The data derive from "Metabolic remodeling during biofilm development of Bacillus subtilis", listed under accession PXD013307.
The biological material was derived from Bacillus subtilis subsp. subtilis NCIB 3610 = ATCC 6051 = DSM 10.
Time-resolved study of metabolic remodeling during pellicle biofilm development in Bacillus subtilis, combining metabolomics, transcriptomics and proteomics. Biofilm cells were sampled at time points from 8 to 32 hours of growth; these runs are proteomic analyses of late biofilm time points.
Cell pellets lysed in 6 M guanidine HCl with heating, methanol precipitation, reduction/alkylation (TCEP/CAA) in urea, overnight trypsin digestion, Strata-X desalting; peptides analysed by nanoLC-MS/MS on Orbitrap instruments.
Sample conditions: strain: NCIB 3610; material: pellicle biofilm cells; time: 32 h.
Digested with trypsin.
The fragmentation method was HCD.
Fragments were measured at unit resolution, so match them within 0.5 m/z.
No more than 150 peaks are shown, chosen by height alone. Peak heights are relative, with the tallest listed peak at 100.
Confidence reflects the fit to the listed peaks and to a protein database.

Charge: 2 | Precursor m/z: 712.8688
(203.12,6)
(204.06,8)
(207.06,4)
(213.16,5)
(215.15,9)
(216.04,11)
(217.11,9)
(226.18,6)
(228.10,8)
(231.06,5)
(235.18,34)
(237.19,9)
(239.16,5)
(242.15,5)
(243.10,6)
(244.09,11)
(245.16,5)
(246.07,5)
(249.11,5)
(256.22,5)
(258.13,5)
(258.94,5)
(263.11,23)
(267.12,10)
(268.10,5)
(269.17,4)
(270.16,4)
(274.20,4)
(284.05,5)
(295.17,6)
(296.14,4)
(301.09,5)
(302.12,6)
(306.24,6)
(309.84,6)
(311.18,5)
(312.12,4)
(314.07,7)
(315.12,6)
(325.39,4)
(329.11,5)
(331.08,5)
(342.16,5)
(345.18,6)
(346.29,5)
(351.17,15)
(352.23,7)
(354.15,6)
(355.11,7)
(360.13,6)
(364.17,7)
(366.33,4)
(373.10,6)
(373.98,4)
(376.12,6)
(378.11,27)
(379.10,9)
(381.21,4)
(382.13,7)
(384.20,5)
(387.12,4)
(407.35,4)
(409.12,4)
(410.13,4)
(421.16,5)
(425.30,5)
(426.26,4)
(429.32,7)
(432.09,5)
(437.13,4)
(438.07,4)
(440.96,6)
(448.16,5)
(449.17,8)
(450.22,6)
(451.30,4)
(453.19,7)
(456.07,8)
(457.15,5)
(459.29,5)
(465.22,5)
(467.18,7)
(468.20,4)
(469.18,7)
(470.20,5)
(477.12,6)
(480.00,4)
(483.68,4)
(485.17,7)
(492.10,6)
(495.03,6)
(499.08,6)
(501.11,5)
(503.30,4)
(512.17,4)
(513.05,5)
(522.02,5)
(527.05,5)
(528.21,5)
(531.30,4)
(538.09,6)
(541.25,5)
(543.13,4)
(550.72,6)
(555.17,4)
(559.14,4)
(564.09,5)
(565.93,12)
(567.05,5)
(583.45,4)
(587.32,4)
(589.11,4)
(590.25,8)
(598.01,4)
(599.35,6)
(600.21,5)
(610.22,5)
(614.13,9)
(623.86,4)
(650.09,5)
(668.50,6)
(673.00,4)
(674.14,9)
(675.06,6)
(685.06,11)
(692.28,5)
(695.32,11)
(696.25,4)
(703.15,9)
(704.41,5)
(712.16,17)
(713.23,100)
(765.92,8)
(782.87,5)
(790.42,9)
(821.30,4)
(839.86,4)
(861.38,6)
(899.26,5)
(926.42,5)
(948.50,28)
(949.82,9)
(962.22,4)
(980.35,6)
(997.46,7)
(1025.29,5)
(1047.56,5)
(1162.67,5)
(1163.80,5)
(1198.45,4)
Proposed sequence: DFDVSASLSGTVVK
Posterior probability: 99%
PTMs: none; Elemental formula: C62H101N15O23; Theoretical neutral mass: 1423.7195 Da; Error: +2.5 ppm; Explained intensity: 18%; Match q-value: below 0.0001; Species: Bacillus subtilis; Neutral mass: 1423.723 Da
Fragment ions:
y2-H2O 228.10
a2 235.18
b2 263.11
y3 345.18
b3-H2O 360.13
b3 378.11
b3 13C 379.10
a4 449.17
b4 477.12
y5 503.30
y6 590.25
y8 790.42
y9 861.38
y10 948.50
y11 1047.56
y12 1162.67